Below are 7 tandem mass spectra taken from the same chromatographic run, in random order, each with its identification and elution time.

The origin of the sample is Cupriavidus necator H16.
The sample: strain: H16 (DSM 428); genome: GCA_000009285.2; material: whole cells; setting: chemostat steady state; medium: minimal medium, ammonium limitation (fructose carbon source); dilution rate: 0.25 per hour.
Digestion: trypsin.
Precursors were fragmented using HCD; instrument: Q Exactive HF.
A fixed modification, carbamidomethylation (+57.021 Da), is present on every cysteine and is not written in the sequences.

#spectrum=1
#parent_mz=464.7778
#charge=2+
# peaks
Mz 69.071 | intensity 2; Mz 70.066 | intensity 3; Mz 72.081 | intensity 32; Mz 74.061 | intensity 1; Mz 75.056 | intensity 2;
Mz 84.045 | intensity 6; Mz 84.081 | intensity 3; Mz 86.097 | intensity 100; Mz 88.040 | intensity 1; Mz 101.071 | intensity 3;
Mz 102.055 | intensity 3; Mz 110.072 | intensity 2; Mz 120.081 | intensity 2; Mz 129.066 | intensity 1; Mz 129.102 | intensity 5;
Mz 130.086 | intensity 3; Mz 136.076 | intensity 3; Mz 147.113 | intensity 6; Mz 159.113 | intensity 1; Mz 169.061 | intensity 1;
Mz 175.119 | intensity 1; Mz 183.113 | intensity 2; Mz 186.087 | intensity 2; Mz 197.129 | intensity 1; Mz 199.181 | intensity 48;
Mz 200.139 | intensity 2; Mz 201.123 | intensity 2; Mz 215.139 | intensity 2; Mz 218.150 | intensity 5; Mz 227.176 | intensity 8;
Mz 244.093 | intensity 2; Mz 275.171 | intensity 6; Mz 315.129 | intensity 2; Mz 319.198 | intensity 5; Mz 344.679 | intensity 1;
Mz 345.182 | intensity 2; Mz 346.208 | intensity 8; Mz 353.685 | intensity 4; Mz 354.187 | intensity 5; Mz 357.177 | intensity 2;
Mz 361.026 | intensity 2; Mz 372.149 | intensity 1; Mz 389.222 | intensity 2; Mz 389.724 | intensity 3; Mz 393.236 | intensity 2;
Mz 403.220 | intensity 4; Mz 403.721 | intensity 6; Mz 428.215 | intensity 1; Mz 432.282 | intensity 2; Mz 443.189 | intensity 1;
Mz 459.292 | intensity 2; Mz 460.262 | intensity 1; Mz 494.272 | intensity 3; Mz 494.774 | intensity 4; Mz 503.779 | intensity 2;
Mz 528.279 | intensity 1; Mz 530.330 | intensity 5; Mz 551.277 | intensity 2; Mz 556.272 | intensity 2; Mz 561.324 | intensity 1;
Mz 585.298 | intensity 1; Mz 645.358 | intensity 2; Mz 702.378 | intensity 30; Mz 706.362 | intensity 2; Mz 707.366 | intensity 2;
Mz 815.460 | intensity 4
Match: IIGDAIAGAK
Certainty: confident
Other candidates: none in contention
Peaks accounted for: 86.097 is imm(L/I) | 199.181 is a2 | 702.378 is y8 | 346.208 is y4 | 227.176 is b2 | 275.171 is y3 | 147.113 is y1 | 129.102 is y1-H2O | 530.330 is y6 | 218.150 is y2 | 815.460 is y9 | 84.081 is imm(K-NH3) | 130.086 is y1-NH3 | 101.071 is internal AG-CO | 357.177 is internal IGDA | 244.093 is internal GDA | 200.139 is y2-H2O | 459.292 is y5 | 201.123 is y2-NH3 | 645.358 is y7 | 129.066 is internal AG | 88.040 is imm(D)
Likely also present: VRHPSEVLSVGQEITAK [z=4] - 319.198 is y3 | 393.236 is b3 | 432.282 is y4 | 561.324 is y5 | 706.362 is b6
Retention time: 29.9 min

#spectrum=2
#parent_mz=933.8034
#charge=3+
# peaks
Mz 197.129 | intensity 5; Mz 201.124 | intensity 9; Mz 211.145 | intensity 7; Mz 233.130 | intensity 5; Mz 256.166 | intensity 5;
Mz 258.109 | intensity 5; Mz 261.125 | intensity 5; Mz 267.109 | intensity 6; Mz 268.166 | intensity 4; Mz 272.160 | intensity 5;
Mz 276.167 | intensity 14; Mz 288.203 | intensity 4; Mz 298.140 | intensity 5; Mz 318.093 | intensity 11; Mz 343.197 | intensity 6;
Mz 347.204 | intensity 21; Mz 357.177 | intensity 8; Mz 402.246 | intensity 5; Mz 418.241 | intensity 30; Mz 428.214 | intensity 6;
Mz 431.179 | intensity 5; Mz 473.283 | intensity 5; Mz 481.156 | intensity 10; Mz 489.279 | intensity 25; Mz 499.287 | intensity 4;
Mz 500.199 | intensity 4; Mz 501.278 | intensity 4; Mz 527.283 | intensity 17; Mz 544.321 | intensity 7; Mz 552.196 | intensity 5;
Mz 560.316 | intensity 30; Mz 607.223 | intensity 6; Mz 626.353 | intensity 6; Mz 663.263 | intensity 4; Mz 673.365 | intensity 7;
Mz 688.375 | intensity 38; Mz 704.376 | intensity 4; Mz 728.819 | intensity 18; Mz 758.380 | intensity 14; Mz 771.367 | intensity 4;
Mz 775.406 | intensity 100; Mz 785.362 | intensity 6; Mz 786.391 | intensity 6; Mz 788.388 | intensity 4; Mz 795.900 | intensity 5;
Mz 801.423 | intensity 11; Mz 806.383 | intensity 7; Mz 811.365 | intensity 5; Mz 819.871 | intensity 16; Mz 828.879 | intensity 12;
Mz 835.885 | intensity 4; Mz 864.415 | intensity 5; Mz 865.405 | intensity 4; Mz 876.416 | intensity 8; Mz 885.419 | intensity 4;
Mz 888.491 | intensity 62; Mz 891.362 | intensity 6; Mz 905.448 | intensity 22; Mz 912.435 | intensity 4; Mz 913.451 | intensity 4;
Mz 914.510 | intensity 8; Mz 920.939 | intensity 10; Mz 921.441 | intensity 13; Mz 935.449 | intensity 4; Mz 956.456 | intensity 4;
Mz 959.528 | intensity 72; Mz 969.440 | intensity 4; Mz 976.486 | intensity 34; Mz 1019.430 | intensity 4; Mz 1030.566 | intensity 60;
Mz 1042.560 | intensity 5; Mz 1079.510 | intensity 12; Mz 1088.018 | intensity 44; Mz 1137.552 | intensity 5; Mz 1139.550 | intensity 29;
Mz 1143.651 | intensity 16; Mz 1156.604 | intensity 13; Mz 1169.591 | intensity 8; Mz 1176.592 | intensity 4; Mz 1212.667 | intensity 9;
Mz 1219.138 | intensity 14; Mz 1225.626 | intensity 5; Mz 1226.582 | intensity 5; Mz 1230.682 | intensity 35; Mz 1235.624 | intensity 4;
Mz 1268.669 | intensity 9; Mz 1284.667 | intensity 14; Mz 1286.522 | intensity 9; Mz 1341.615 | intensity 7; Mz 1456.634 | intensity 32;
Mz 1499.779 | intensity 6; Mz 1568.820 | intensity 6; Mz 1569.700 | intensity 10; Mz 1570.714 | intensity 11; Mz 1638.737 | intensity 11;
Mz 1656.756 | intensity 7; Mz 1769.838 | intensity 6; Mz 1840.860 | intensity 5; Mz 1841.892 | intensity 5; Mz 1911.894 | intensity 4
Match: AVSGDRTAFAYSDDISLAALSQAAAATR
Certainty: confident
Other candidates: none in contention
Peaks accounted for: 775.406 is y8 | 959.528 is y10 | 888.491 is y9 | 1030.566 is y11 | 688.375 is y7 | 1230.682 is y13 | 976.486 is b10 | 1456.634 is b14 | 418.241 is y4 | 560.316 is y6 | 1139.550 is b11 | 489.279 is y5 | 905.448 is b9 | 347.204 is y3 | 728.819 is b14++ | 1143.651 is y12 | 819.871 is b16-H2O++ | 276.167 is y2 | 758.380 is b8 | 921.441 is b18++ iso1 | 828.879 is b16++ | 318.093 is internal SDD | 1638.737 is b16-H2O | 481.156 is internal YSDD | 920.939 is b18++ | 1212.667 is y13-H2O | 201.124 is internal IS | 876.416 is b17-H2O++ | 1656.756 is b16 | 1341.615 is b13 | 785.362 is b15++ | 343.197 is internal SLAA | 1769.838 is b17 | 272.160 is internal SLA | 256.166 is internal LAA | 431.179 is internal SDDI | 1226.582 is b12 | 1840.860 is b18 | 912.435 is b18-NH3++ | 885.419 is b17++ | 1176.592 is y23-H2O++ | 1911.894 is b19 | 956.456 is b19++
Retention time: 54.8 min

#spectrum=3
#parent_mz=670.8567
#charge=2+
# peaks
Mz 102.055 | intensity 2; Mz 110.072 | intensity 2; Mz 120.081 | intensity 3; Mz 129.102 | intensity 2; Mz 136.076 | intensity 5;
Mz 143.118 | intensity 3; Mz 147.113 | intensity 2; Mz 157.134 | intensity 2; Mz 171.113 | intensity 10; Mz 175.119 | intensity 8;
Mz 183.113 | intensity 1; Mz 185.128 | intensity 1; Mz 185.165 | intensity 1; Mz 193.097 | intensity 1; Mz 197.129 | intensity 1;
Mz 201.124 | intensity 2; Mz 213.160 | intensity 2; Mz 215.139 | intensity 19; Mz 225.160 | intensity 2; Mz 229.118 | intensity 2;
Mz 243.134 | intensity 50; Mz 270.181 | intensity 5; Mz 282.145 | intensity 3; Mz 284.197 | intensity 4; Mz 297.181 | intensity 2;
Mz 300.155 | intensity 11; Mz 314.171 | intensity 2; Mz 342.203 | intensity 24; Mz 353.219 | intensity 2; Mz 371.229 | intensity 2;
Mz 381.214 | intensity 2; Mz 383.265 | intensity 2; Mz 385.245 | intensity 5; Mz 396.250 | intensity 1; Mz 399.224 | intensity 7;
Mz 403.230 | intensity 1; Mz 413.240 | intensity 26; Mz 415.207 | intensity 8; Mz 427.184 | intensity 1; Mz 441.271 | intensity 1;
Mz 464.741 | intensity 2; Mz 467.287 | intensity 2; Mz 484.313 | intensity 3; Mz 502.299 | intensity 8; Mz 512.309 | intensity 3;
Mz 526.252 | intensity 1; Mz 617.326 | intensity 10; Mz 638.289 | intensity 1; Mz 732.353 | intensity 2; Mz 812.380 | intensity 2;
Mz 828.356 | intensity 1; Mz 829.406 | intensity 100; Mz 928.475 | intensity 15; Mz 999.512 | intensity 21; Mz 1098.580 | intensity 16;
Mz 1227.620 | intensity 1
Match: IEVAVPDDVVER
Certainty: confident
Other candidates: none in contention
Peaks accounted for: 829.406 is y7 | 243.134 is b2 | 413.240 is b4 | 342.203 is b3 | 999.512 is y9 | 215.139 is a2 | 1098.580 is y10 | 928.475 is y8 | 300.155 is internal EVA | 617.326 is y5 | 171.113 is internal VA | 502.299 is y4 | 415.207 is y7++ | 175.119 is y1 | 399.224 is internal EVAV | 385.245 is a4 | 270.181 is internal VAV | 484.313 is a5 | 143.118 is internal VA-CO | 512.309 is b5 | 282.145 is internal EVA-H2O | 229.118 is internal EV | 201.124 is internal EV-CO | 732.353 is y6 | 464.741 is y8++ | 314.171 is internal DVV | 102.055 is imm(E) | 812.380 is y7-NH3 | 427.184 is internal VPDD | 1227.620 is y11 | 526.252 is internal PDDVV | 403.230 is y3 | 197.129 is internal VP
Retention time: 41.1 min

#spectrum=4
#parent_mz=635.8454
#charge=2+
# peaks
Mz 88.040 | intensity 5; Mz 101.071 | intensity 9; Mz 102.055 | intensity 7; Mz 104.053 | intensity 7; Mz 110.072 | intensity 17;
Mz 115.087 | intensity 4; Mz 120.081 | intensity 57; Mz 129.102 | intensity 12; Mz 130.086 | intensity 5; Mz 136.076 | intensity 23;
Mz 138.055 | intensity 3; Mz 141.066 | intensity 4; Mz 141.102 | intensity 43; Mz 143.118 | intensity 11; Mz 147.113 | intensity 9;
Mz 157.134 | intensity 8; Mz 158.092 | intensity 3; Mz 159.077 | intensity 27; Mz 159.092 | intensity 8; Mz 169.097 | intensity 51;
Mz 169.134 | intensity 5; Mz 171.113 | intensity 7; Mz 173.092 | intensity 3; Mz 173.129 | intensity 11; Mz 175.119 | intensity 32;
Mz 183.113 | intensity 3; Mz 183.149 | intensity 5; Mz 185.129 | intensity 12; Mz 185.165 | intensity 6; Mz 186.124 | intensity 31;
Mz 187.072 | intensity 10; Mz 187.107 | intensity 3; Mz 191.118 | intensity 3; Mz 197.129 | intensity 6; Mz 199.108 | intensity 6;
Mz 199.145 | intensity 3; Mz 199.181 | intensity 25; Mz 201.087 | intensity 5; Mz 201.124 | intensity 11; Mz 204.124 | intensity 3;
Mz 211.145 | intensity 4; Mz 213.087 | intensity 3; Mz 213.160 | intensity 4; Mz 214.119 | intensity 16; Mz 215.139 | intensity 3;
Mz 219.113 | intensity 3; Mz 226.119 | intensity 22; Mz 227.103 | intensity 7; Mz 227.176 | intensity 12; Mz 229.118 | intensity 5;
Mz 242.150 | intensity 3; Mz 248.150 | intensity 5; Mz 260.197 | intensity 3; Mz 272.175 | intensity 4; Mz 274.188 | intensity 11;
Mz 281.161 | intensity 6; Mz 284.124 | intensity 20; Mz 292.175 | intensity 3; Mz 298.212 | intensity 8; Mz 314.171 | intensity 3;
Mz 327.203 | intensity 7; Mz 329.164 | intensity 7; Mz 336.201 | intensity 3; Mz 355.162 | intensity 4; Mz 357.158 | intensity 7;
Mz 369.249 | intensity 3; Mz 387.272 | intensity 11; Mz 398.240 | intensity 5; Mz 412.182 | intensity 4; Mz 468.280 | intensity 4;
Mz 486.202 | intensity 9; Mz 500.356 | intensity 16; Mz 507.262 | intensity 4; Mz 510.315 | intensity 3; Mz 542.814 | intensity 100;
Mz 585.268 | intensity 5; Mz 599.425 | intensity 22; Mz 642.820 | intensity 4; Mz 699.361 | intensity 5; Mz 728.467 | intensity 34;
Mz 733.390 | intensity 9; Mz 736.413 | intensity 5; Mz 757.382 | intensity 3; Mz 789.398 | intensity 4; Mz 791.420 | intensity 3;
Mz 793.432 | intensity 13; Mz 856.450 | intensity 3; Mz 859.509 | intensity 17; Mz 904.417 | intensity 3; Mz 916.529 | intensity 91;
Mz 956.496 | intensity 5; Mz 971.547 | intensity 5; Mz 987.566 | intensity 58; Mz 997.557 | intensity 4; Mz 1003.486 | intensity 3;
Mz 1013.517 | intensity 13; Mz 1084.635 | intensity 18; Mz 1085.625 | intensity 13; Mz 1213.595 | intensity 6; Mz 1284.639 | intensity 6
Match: DAPAGMEVLLVR
Certainty: confident
Other candidates: none in contention
Peaks accounted for: 542.814 is y10++ | 916.529 is y8 | 987.566 is y9 | 169.097 is internal AP | 141.102 is internal AP-CO | 728.467 is y6 | 175.119 is y1 | 159.077 is a2 | 199.181 is internal LL-CO | 599.425 is y5 | 226.119 is internal PAG | 284.124 is b3 | 859.509 is y7 | 500.356 is y4 | 227.176 is internal LL | 387.272 is y3 | 274.188 is y2 | 201.124 is internal EV-CO | 187.072 is b2 | 486.202 is internal PAGME | 102.055 is imm(E) | 357.158 is internal PAGM | 104.053 is imm(M) | 185.165 is internal VL-CO | 88.040 is a1 | 229.118 is internal EV | 585.268 is internal PAGMEV | 412.182 is b5 | 355.162 is b4 | 213.160 is internal VL | 158.092 is y1-NH3
Retention time: 53.5 min

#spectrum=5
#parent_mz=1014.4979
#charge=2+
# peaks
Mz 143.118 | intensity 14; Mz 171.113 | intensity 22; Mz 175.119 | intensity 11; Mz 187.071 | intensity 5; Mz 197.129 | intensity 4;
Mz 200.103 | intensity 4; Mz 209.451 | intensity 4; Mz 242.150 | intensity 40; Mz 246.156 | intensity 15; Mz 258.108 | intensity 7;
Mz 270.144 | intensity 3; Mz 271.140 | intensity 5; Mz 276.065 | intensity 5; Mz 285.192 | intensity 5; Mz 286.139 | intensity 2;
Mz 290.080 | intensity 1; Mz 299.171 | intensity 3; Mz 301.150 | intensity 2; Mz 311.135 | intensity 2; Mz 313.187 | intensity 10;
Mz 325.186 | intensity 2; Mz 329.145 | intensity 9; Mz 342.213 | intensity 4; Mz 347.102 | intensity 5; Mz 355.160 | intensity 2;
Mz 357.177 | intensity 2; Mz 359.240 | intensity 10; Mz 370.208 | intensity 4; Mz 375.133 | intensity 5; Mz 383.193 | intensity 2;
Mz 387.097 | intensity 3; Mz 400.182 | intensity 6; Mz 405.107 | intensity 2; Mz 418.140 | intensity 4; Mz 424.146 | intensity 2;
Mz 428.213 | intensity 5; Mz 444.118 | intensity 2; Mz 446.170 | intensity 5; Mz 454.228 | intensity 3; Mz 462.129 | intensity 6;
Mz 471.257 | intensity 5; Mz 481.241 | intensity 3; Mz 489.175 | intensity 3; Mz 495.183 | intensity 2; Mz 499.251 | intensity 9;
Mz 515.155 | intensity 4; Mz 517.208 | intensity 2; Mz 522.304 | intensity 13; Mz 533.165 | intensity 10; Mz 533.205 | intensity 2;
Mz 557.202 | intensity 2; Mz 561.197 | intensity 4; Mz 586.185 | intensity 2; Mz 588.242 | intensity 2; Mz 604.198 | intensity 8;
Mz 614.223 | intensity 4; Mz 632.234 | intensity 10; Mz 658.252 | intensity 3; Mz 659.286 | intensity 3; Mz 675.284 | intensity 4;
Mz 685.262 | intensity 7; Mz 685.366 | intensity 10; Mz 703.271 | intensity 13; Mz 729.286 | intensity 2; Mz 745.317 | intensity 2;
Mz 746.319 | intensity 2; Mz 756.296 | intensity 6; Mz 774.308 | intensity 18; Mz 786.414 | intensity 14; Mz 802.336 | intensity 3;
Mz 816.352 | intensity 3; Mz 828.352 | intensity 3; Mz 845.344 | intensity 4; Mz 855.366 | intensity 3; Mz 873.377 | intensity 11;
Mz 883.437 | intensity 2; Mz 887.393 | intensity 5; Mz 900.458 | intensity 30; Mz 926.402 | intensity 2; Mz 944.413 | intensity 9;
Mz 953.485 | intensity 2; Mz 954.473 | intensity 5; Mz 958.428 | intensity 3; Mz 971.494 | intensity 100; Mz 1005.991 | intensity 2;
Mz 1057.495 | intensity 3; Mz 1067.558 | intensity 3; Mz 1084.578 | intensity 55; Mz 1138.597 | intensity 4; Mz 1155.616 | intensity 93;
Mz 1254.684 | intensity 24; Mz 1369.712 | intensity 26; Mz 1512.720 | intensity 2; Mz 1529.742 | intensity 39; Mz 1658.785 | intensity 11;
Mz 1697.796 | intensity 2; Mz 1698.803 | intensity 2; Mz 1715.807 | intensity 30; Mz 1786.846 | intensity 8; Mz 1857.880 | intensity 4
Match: AVAAGECDVAIANTYYIAR
Certainty: confident
Other candidates: none in contention
Peaks accounted for: 971.494 is y8 | 1155.616 is y10 | 1084.578 is y9 | 242.150 is b3 | 1529.742 is y13 | 900.458 is y7 | 1715.807 is y15 | 1369.712 is y12 | 1254.684 is y11 | 171.113 is b2 | 774.308 is b8 | 246.156 is y2 | 786.414 is y6 | 143.118 is a2 | 522.304 is y4 | 175.119 is y1 | 1658.785 is y14 | 873.377 is b9 | 359.240 is y3 | 313.187 is b4 | 685.366 is y5 | 944.413 is b10 | 499.251 is b6 | 329.145 is internal AAGE | 1786.846 is y16 | 258.108 is internal AGE | 462.129 is internal GECD | 756.296 is b8-H2O | 347.102 is internal GEC | 285.192 is a4 | 375.133 is internal CDV | 446.170 is internal CDVA | 954.473 is y8-NH3 | 187.071 is internal GE | 276.065 is internal CD | 471.257 is a6 | 370.208 is b5 | 418.140 is internal AGEC | 1138.597 is y10-NH3 | 342.213 is y3-NH3 | 1857.880 is y17 | 200.103 is internal AAG | 299.171 is internal IAN | 855.366 is b9-H2O | 481.241 is b6-H2O | 1057.495 is b11 | 1067.558 is y9-NH3 | 659.286 is b7 | 387.097 is internal ECD-H2O | 746.319 is a8 | 926.402 is b10-H2O | 1698.803 is y15-H2O iso1 | 405.107 is internal ECD | 286.139 is internal DVA | 1512.720 is y13-NH3 | 953.485 is y8-H2O | 1005.991 is parent-NH3++ | 883.437 is y7-NH3 | 1697.796 is y15-H2O | 290.080 is internal EC
Retention time: 44.5 min

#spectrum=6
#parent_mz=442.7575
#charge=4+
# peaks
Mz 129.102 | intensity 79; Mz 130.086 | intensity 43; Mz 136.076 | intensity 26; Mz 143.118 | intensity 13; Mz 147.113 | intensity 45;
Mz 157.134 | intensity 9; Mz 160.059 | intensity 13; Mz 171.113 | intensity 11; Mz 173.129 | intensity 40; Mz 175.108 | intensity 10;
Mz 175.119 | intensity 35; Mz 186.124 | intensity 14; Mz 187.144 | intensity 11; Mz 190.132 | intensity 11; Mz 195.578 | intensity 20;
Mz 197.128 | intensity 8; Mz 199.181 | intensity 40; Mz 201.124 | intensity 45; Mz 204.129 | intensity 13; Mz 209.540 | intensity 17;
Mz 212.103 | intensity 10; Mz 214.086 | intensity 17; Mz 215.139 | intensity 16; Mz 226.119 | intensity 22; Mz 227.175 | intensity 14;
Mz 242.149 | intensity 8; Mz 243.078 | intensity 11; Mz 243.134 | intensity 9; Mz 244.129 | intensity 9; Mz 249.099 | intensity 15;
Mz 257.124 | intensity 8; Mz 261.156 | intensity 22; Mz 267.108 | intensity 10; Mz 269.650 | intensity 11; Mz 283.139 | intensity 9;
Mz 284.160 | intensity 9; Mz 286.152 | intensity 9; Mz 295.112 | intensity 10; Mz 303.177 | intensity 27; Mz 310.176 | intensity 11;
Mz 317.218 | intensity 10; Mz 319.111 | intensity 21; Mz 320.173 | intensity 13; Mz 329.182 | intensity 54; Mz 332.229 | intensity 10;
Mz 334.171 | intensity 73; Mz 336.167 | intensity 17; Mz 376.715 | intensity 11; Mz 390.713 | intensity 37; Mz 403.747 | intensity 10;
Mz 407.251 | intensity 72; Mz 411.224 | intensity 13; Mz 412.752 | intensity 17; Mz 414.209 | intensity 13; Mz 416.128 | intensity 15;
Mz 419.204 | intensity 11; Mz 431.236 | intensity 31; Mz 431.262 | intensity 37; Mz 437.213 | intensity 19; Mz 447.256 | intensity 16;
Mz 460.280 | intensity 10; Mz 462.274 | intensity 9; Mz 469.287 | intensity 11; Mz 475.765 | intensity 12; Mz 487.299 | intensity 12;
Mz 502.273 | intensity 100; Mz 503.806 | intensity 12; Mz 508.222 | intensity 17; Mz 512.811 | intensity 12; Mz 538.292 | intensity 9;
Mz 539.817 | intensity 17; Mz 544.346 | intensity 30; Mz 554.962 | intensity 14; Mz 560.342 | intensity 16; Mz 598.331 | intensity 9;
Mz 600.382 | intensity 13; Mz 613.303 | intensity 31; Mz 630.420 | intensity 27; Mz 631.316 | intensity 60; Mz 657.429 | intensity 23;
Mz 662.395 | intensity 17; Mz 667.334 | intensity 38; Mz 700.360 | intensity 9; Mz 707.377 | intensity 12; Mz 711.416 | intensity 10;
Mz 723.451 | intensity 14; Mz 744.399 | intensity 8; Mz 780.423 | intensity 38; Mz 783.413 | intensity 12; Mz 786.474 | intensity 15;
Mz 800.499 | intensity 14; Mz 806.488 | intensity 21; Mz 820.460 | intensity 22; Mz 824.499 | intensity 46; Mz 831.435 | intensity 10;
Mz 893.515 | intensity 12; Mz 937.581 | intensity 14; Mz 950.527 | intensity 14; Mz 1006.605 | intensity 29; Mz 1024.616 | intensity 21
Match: LLARPTATLSLEAQQR
Certainty: confident
Other candidates: none in contention
Peaks accounted for: 502.273 is y4 | 631.316 is y5 | 824.499 is b8 | 199.181 is a2 | 175.119 is y1 | 613.303 is y5-H2O | 431.236 is y3 | 1006.605 is b10-H2O | 303.177 is y2 | 806.488 is b8-H2O | 1024.616 is b10 | 412.752 is b8++ | 723.451 is b7 | 227.175 is b2 | 937.581 is b9 | 414.209 is y3-NH3 | 503.806 is b10-H2O++ | 512.811 is b10++ | 831.435 is y7 | 403.747 is b8-H2O++ | 286.152 is y2-NH3 | 744.399 is y6
Likely also present: RLHMELIGLNK [z=3] - 147.113 is y1 | 261.156 is y2 | 407.251 is b3 | 431.262 is y4 | 538.292 is b4 | 544.346 is y5 | 657.429 is y6 | 667.334 is b5 | 780.423 is b6 | 786.474 is y7 | 950.527 is b8
Retention time: 34.8 min

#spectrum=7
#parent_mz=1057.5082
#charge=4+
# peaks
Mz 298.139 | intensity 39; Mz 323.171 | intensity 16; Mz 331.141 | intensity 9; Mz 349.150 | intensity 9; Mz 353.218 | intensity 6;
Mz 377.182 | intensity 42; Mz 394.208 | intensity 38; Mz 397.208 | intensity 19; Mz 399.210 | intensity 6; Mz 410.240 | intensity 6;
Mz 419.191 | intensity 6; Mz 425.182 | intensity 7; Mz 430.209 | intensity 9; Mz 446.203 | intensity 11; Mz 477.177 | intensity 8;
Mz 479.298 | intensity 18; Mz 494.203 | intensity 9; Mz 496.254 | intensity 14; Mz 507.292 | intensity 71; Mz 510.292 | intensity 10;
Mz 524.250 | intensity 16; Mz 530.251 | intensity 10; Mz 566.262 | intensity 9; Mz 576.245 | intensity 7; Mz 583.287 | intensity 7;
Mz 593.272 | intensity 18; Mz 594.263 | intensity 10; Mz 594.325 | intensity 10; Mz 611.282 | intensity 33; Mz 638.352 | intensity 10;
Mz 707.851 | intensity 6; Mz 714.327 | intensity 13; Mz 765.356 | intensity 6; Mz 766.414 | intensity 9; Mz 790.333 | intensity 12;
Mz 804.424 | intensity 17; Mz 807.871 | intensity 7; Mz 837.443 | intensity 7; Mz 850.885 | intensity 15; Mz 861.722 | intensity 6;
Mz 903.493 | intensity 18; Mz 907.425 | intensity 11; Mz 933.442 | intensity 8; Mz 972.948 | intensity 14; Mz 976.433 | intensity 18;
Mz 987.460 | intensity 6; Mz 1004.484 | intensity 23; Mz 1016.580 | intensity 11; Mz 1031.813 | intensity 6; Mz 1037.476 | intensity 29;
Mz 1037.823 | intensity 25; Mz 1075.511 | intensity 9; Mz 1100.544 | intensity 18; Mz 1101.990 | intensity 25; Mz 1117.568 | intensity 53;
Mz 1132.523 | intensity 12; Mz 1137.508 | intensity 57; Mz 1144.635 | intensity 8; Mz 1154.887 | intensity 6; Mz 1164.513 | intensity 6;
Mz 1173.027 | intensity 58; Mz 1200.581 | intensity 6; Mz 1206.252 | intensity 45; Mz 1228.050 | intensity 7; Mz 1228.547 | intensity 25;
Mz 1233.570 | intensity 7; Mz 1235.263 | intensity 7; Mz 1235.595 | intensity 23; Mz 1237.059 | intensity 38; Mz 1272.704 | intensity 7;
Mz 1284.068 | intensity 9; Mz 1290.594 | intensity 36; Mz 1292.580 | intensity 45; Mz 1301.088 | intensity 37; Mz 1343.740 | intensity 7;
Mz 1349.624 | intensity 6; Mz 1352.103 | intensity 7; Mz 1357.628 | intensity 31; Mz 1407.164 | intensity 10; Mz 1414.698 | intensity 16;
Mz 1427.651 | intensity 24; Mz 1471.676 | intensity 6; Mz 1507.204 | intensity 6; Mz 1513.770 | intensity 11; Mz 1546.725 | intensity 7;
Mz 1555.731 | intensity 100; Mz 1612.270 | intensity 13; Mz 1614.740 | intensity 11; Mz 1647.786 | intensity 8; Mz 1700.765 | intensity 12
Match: VYNFSPGPAALPAEVLQQAAEEMLSWHGTGVSVMEMSHR
Certainty: confident
Other candidates: none in contention
Peaks accounted for: 1555.731 is y28++ | 507.292 is internal PGPAAL | 1173.027 is y21++ | 1137.508 is y20++ | 1117.568 is b11 | 1292.580 is y23-NH3++ | 1206.252 is y34+++ | 377.182 is b3 | 298.139 is internal PAE | 1237.059 is y22++ | 394.208 is internal PGPAA | 1301.088 is y23++ | 1290.594 is y12 | 611.282 is b5 | 1357.628 is y24++ | 1037.476 is y18++ | 1228.547 is y22-NH3++ | 1101.990 is y19++ | 1427.651 is y13 | 1004.484 is b10 | 1235.595 is y35+++ iso1 | 397.208 is internal PAEV | 593.272 is b5-H2O | 1100.544 is b11-NH3 | 976.433 is y8 | 524.250 is b4 | 1414.698 is b14 | 323.171 is internal PGPA | 850.885 is y15++ | 496.254 is a4 | 972.948 is y17++ | 1612.270 is y29++ | 714.327 is y13++ | 1132.523 is y10 | 790.333 is y6 | 1700.765 is y15 | 1513.770 is b15 | 446.203 is internal NFSP | 907.425 is y16++ | 1407.164 is y25++ | 638.352 is internal PAEVLQ | 510.292 is internal PAEVL | 530.251 is y4 | 331.141 is internal NFS-H2O | 1075.511 is y9 | 349.150 is internal NFS | 933.442 is b9 | 1647.786 is y30++ | 1546.725 is y28-H2O++ | 1235.263 is y35+++ | 583.287 is a5 | 1228.050 is y22-H2O++ | 425.182 is internal YNF | 1233.570 is y11 | 1471.676 is y26++ | 399.210 is y3 | 1164.513 is y21-NH3++ | 765.356 is b7 | 353.218 is internal PAAL | 1507.204 is y27++ | 1154.887 is y32+++ | 987.460 is b10-NH3
Retention time: 75.6 min